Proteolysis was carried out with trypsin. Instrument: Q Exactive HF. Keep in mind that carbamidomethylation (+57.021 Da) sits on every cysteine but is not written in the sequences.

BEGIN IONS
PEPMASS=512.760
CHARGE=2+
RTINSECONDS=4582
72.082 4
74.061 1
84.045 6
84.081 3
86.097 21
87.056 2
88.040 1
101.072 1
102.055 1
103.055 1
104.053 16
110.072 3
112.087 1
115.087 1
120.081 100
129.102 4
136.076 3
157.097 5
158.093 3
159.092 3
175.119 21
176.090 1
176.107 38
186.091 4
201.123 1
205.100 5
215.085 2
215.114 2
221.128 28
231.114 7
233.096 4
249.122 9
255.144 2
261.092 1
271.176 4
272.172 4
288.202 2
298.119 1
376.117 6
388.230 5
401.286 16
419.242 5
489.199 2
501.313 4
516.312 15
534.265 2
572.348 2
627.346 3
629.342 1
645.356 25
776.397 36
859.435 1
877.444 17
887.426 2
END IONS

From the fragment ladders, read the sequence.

Precursor record: m/z 512.760 | charge 2+ | neutral mass 1023.505 Da.

y ladder, starting at 19.018 for water plus a proton, read from the C-terminus:
y1 175.119: +156.101 = R
y2 288.202: +113.083 = L/I
y3 401.286: +113.084 = L/I
y4 516.312: +115.026 = D
y5 645.356: +129.044 = E
y6 776.397: +131.041 = M
y7 877.444: +101.047 = T
The whole peptide (MH+) lies 147.07 above the last y ion, matching F

The spectrum is assigned to FTMEDLIR, calculated mass 1023.506 Da. The masses do not tell L from I, so that choice is not read from the ladders.

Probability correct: 99%
Explained peaks: Imm-T 74.061; Imm-E-H2O 84.045; Imm-L/I 86.097; Imm-D 88.040; Imm-E 102.055; Imm-M 104.053; Imm-R-NH3 112.087; Imm-F 120.081; y1-NH3 158.093; y1 175.119; internal TM-CO 205.100; internal TM-H2O 215.085; a2 221.128; b2-H2O 231.114; internal TM 233.096; b2 249.122; internal ME 261.092; y2-NH3 271.176; y2 288.202; internal MED 376.117; y3 401.286; internal MEDL 489.199; y4 516.312; y5-H2O 627.346; y5 645.356; y6 776.397; y7-H2O 859.435; y7 877.444